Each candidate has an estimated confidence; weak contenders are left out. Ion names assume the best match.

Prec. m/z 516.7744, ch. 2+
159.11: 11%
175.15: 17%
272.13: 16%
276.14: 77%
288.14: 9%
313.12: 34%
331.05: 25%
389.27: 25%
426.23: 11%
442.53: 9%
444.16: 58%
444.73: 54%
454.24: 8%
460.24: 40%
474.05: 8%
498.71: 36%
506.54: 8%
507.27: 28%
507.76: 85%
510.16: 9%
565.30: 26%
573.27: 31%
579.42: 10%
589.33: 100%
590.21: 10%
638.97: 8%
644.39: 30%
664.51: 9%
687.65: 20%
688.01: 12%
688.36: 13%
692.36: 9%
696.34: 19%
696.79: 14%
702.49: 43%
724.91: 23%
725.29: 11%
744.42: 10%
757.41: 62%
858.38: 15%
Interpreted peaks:
y1 +R	175.15
y2 +T	276.14
y3 +L	389.27
y4 +A	460.24
y5 +E	589.33
y6 +L	702.49
y7(2+) +W	444.73
b3 +GSW	331.05
b4 +L	444.16
b5 +E	573.27
b6 +A	644.39
b7 +L	757.41
b8 +T	858.38
b3-H2O	313.12
b4-H2O	426.23
prec-H2O(2+)	507.76
Imm-W	159.11
y5 isotope	590.21
Candidate: GSWLEALTR
Probability correct: 99%
PTMs: none
Monoisotopic mass: 1031.5400 Da
Mass error: -5.6 ppm
Cleavages seen: 7 of 8
Protein: Serine aminopeptidase S33 domain-containing protein (AB1Y20_000617, A0AB34K8M8)
Position in protein: 104-112
Species: Prymnesium parvum
Residues whose order the peaks leave open: G1-S2

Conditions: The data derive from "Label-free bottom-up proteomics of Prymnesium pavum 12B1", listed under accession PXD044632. The sample was prepared from Prymnesium parvum. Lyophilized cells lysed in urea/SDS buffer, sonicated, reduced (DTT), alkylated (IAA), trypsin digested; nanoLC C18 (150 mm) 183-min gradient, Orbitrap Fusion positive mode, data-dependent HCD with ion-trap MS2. Recorded for this sample: strain: 12B1; material: lyophilized cell pellet; extract: tryptic peptides (urea/SDS lysate). The proteins had been digested by trypsin. Data were collected with CID fragmentation on Orbitrap Fusion. MS2 resolution: low (0.5 m/z tolerance).